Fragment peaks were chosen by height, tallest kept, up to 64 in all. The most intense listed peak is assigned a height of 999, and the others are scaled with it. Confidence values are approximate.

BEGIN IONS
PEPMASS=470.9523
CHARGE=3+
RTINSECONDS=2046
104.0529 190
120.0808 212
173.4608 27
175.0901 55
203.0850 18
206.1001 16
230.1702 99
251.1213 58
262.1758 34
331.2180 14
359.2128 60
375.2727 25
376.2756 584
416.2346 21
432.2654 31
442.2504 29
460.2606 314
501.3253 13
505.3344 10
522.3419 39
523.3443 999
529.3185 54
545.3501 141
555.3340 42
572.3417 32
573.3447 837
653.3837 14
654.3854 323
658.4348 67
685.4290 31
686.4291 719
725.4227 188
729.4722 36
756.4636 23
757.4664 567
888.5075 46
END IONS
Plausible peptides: {"[TMT6plex]-ETLLAMFK[TMT6plex]": 0.99}
Mods: a TMT 6/10/11-plex tag on the N-terminus and a TMT 6/10/11-plex tag on K8
Calculated mass: 1409.8358 Da
Mass error: -0.5 ppm
Explained intensity: 94%
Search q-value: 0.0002
Protein: Threonine--tRNA ligase 1, cytoplasmic (TARS1, P26639)
Residues: 224-231
Order taken from the database: none
Explained peaks: immonium M = 104.0529; immonium F = 120.0808; internal-AM-CO = 175.0901; internal-AM = 203.0850; cleaved tag = 230.1702; y2²⁺ = 262.1758; a1 = 331.2180; b1 = 359.2128; y1 = 376.2756; a2 = 432.2654; b2-H2O = 442.2504; b2 = 460.2606; y2-H2O = 505.3344; y2 = 523.3443; a3 = 545.3501; b3-H2O = 555.3340; b3 = 573.3447; y3 = 654.3854; a4 = 658.4348; b4 = 686.4291; y4 = 725.4227; a5 = 729.4722; b5 = 757.4664; b6 = 888.5075

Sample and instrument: This one is from Homo sapiens. The sample: material: sperm from semen; clinical group: normal. The proteins were cleaved with trypsin. Spectra were recorded on Orbitrap Fusion using HCD fragmentation.